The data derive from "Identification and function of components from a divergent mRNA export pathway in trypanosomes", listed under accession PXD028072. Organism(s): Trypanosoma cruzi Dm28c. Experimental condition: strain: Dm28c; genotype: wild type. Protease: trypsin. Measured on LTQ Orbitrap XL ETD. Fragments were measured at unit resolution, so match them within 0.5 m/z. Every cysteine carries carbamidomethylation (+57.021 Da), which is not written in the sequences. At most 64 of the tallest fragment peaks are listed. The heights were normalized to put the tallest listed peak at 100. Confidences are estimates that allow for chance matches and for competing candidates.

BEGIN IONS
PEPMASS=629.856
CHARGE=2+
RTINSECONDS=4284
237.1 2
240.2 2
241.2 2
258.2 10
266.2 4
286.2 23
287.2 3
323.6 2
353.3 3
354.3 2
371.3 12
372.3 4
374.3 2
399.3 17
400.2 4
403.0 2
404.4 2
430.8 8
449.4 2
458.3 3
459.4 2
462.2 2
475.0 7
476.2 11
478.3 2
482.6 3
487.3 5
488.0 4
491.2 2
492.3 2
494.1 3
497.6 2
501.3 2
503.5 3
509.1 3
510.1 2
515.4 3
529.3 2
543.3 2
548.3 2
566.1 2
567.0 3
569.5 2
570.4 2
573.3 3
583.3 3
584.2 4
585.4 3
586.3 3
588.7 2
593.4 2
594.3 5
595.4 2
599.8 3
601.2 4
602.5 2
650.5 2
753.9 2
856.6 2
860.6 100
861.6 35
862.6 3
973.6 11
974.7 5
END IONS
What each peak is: 258.2 a3 or y3-NH3; 286.2 b3; 371.3 a4; 399.3 b4; 400.2 b4 iso1; 430.8 y8(2+); 487.3 y9(2+); 503.5 y5; 650.5 y6; 860.6 y8; 861.6 y8 iso1; 973.6 y9; 974.7 y9 iso1
Potential peptides: {"DGIIPLFVEGAK": "fairly confident"}
Bond coverage: 4 of 11; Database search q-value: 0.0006; Observed mass: 1257.697 Da; Order taken from the database: D1-I3, P5-L6, V8-K12